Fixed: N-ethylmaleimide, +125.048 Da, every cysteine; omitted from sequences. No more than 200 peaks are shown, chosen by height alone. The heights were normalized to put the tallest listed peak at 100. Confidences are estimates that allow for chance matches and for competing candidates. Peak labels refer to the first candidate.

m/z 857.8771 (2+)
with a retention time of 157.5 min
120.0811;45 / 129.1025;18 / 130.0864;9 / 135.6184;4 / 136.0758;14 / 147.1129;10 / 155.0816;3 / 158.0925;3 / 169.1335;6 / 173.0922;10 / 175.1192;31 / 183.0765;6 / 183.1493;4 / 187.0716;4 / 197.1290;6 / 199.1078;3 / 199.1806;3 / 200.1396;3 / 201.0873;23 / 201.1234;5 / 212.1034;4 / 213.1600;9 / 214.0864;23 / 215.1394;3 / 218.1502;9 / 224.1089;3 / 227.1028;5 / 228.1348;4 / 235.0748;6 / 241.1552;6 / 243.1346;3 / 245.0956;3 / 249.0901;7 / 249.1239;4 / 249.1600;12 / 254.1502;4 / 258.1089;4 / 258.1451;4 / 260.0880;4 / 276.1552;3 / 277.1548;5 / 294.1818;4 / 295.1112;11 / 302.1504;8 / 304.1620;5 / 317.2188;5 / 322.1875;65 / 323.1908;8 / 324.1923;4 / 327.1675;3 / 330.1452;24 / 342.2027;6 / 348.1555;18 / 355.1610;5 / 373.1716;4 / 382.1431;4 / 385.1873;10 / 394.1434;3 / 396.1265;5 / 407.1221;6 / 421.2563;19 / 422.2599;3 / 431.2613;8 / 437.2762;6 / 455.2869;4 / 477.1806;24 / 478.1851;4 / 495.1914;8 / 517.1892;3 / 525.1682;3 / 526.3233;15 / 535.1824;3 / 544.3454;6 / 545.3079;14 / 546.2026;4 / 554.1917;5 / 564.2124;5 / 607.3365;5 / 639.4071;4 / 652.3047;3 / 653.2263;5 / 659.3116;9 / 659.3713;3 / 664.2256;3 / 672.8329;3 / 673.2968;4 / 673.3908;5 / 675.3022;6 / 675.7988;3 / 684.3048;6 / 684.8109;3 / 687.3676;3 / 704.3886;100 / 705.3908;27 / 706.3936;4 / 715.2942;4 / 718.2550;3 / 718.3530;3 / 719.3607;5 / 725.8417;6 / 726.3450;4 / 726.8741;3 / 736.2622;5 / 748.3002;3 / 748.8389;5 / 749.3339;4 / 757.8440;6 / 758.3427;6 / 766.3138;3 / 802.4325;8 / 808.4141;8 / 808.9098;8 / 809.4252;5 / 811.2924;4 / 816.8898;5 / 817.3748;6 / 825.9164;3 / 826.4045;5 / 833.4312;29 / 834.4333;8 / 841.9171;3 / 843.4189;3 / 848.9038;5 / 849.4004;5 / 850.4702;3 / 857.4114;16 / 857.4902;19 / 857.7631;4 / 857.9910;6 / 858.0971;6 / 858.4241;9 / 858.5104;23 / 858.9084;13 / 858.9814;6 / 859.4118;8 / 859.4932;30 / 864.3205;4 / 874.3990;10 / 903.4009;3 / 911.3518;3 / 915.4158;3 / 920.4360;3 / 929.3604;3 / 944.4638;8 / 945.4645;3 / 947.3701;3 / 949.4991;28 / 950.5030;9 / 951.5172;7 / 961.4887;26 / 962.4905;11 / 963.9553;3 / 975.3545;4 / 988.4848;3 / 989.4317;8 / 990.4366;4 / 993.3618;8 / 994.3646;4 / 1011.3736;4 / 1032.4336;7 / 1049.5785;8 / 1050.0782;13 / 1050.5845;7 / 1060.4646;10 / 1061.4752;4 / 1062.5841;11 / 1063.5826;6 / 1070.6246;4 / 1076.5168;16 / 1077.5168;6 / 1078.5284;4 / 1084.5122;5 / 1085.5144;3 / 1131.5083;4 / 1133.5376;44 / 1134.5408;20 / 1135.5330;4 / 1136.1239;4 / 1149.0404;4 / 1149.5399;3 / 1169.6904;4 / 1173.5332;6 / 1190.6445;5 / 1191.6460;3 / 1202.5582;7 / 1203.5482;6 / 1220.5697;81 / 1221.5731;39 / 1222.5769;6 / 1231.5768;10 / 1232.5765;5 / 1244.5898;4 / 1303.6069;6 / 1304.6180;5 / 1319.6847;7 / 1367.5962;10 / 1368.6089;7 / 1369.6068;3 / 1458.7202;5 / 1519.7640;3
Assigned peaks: 175.12 y1, 322.19 y2, 421.26 y3, 607.34 y4, 704.39 y5, 833.43 y6, 961.49 y7, 1076.52 y8, 1133.54 y9, 1220.57 y10, 1367.60 y11, 684.30 y11^2, 757.84 y12^2, 201.09 b2, 348.16 b3, 495.19 b4, 1011.37 b9, 158.09 y1-17, 687.37 y5-17, 944.46 y7-17, 1202.56 y10-18, 1303.61 y11-64, 652.30 y11-64^2, 675.30 y11-18^2, 725.84 y12-64^2, 748.84 y12-18^2, 183.08 b2-18, 330.15 b3-18, 477.18 b4-18, 564.21 b5-18, 736.26 b7-18, 864.32 b8-18, 947.37 b9-64, 993.36 b9-18, 173.09 a2, 199.11 internal-EP-28, 227.10 internal-EP, 235.07 internal-M[Oxidation]S, 258.11 internal-QE, 260.09 internal-SGD, 295.11 internal-FM[Oxidation], 355.16 internal-QEP, 382.14 internal-FM[Oxidation]S, 407.12 internal-M[Oxidation]SGD, 120.08 F immonium, 323.19 y2 13C, 324.19 y2 13C2, 422.26 y3 13C, 478.19 b4-18 13C, 675.80 y11-18^2 13C, 684.81 y11^2 13C, 705.39 y5 13C, 706.39 y5 13C2, 726.35 y12-64^2 13C, 749.33 y12-18^2 13C, 758.34 y12^2 13C, 834.43 y6 13C, 945.46 y7-17 13C, 962.49 y7 13C, 994.36 b9-18 13C, 1077.52 y8 13C, 1078.53 y8 13C2, 1134.54 y9 13C, 1221.57 y10 13C, 1222.58 y10 13C2, 1304.62 y11-64 13C, 1368.61 y11 13C, 1369.61 y11 13C2
Peptide matches: {"EAFM[Oxidation]SGDQEPWVFR": "99%"}
PTMs: oxidation on M4; Molecular formula: C77H107N19O24S; Theoretical neutral mass: 1713.7457 Da; Precursor mass error: -3.5 ppm; Explained intensity: 52%; Cleavages seen: 12 of 13; Protein: protein O-GlcNAcase (Oga, Q9VDC9); Species: Drosophila melanogaster

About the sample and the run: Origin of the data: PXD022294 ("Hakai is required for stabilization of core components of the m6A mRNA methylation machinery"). Species sampled: Drosophila melanogaster. Conditions of this sample: strain: S2R+; material: cells; genotype: control knockdown (lacZ dsRNA). Cleaved with trypsin. The spectra come from Q Exactive Plus, and fragmentation was by HCD.